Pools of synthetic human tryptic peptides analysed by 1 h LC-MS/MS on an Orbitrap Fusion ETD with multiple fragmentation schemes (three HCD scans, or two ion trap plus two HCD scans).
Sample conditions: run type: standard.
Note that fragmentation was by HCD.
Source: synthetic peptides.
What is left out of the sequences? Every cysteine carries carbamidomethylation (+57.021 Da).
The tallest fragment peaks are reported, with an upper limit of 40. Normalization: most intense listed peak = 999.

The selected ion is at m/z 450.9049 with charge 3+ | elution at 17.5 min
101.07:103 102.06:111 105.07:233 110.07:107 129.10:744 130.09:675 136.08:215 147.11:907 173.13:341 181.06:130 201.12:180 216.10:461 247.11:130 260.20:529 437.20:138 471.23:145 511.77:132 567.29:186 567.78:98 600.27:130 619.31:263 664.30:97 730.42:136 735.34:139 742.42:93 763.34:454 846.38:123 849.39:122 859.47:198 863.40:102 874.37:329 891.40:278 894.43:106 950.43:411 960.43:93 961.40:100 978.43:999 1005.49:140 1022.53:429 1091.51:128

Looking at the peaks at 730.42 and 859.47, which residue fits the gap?
The two peaks differ by 129.05; this matches glutamate (E), residue mass 129.04.

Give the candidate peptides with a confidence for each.
LSQYERQGEIK
Reliability: 0.99

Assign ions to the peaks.
immonium Q at 101.07, immonium E at 102.06, y1-H2O at 129.10, y1-NH3 at 130.09, immonium Y at 136.08, y1 at 147.11, a2 at 173.13, b2 at 201.12, internal SQ at 216.10, y2 at 260.20, internal ERQG at 471.23, y8^2 at 511.77, y9-NH3^2 at 567.29, y10^2 at 619.31, y6 at 730.42, y7 at 859.47, y8 at 1022.53, b9 at 1091.51

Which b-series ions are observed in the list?
b2 and b9.